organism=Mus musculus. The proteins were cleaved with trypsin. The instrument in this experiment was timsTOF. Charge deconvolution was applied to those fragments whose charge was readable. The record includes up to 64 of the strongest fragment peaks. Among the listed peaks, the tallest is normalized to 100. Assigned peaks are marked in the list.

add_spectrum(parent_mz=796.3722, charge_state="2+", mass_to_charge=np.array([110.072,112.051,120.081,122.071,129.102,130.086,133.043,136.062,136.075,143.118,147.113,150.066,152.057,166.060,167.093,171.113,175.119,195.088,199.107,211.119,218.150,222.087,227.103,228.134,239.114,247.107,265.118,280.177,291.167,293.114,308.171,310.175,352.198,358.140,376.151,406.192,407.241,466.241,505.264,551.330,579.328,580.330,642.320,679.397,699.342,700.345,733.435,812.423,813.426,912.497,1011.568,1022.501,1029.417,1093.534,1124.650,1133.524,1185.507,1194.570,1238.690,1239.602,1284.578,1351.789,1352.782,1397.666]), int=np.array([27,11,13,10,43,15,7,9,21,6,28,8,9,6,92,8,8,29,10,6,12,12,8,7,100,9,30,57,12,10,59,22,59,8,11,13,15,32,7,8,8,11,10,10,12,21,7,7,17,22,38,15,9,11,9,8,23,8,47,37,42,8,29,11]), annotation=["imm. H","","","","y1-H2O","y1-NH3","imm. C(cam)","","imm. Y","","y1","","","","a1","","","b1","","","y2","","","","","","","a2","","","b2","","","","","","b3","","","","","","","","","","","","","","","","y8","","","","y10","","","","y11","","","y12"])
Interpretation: [Carbamidomethyl]-HLVGVC[Carbamidomethyl]YTEEEAK [0.70]; else H[Carbamidomethyl]LVGVC[Carbamidomethyl]YTEEEAK [0.20]
The site of the modification is ambiguous.